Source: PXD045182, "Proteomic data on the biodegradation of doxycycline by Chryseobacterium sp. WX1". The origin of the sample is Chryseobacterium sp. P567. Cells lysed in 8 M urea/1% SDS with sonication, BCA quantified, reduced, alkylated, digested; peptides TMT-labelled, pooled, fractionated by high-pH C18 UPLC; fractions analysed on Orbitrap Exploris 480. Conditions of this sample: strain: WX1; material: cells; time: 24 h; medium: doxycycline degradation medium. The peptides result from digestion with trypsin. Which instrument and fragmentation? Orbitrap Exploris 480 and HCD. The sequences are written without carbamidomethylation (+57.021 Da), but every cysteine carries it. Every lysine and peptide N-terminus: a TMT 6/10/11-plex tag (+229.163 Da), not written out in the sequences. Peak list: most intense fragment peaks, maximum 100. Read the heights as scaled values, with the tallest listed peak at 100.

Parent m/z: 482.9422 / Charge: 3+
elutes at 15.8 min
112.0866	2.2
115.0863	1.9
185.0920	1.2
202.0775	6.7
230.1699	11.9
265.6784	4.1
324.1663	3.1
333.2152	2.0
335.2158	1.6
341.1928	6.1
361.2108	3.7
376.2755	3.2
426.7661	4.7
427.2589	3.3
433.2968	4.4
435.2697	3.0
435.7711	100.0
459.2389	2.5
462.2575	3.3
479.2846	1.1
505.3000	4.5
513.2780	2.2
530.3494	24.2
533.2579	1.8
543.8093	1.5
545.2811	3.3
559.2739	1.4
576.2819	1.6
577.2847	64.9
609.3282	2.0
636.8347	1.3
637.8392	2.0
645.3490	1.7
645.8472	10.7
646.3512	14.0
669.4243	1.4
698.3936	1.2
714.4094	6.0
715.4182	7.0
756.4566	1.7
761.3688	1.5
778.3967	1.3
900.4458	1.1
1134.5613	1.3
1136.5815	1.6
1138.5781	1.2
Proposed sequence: MTDPSRPGK
Est. probability: 0.99
Not ruled out: none in contention
Modified residues: only the fixed ones
Chemical formula: C56[13C]8H109N15[15N]2O18S
Theoretical neutral mass: 1445.8066 Da
Bond coverage: 7 of 8
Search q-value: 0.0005
Precursor neutral mass: 1445.805 Da
Matched peaks: 376.2755 (y1+), 433.2968 (y2+), 530.3494 (y3+), 265.6784 (y3++), 435.7711 (y6++), 543.8093 (y8++), 361.2108 (b1+), 462.2575 (b2+), 577.2847 (b3+), 761.3688 (b5+), 459.2389 (b6++), 669.4243 (y4-NH3+), 335.2158 (y4-NH3++), 756.4566 (y5-NH3+), 426.7661 (y6-H2O++), 427.2589 (y6-NH3++), 559.2739 (b3-H2O+), 900.4458 (b6-NH3+), 333.2152 (a1+), 185.0920 (internal PS), 341.1928 (internal PSR), 112.0866 (immonium R-NH3), 230.1699 (whole tag)